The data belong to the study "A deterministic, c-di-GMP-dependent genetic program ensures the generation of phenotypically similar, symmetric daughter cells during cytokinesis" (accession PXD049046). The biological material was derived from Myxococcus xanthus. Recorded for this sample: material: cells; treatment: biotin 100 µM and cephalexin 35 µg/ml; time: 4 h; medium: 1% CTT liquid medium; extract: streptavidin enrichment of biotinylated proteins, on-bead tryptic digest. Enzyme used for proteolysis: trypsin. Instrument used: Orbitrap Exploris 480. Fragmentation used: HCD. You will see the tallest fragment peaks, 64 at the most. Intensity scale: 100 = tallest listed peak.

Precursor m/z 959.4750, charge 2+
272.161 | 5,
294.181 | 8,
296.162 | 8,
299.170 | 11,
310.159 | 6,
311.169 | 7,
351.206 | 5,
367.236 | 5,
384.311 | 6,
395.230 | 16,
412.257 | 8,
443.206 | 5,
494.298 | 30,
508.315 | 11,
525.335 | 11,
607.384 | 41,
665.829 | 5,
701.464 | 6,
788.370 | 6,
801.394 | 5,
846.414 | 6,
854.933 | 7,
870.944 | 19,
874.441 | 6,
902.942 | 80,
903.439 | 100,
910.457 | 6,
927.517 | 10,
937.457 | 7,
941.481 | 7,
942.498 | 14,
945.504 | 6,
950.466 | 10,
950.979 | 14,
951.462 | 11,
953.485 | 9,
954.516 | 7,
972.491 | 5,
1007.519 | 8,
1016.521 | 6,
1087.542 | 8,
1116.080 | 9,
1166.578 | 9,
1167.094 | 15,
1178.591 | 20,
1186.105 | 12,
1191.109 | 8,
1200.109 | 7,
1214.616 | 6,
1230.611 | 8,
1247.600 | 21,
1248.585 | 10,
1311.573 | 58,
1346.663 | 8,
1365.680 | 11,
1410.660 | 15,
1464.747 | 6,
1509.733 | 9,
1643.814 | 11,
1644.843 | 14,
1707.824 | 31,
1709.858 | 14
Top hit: IPPTVVPFLEDM(+15.99)SDDVK (highly likely, 90%)
Elemental formula: C86H136N18O29S; Explained intensity: 53%; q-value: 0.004; Species: Myxococcus xanthus; Measured neutral mass: 1916.935 Da
Peak assignments:
* 903.439 = y16++ isotope
* 902.942 = y16++
* 1311.573 = y11
* 607.384 = b6
* 1707.824 = y15
* 494.298 = internal PPTVV
* 870.944 = y16-CH4SO++
* 395.230 = internal PPTV
* 1410.660 = y12
* 950.979 = parent-NH3++
* 508.315 = b5
* 1643.814 = y15-CH4SO
* 1509.733 = y13
* 1346.663 = y12-CH4SO
* 296.162 = internal PPT